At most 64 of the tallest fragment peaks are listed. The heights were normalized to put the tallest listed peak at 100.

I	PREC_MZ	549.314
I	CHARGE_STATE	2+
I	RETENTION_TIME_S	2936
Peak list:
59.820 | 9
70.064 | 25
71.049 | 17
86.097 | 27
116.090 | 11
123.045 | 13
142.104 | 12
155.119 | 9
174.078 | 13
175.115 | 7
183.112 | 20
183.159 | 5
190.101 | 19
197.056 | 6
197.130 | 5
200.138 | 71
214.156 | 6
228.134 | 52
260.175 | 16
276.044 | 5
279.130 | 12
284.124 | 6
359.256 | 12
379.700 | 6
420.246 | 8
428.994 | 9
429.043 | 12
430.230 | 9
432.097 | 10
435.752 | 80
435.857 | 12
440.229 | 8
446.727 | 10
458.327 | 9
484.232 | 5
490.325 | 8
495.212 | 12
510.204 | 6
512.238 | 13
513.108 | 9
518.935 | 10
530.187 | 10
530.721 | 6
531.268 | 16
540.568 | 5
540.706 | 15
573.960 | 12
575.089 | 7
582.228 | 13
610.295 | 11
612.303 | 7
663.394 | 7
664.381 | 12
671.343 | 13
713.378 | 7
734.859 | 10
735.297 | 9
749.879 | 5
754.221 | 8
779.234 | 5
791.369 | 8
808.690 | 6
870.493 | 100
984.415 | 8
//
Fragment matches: 458.327 [y4] | 870.493 [y8] | 435.752 [y8^2] | 228.134 [b2 +NL] | 200.138 [a2] | 284.124 [internal PEG] | 512.238 [internal PEGEV] | 70.064 [imm P] | 86.097 [imm L/I]
Possible identities:
#1 NLPEGEVVIK	uncertain
Precursor neutral mass: 1096.613 Da

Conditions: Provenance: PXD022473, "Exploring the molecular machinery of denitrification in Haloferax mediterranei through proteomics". The biological material was derived from Haloferax mediterranei ATCC 33500. Conditions of this sample: strain: R-4 (ATCC 33500); material: membrane fraction (detergent micelles); genotype: wild type; treatment: anaerobic with 50 mM nitrate (denitrifying); time: 6 days anaerobic incubation; medium: 20% salt water with 0.5% yeast extract; extract: Triton X-100 solubilised membrane proteins; method: reversed-phase peptide LC, positive ESI QTOF, Auto MS/MS. For digestion, trypsin was used. Fragmentation | CID.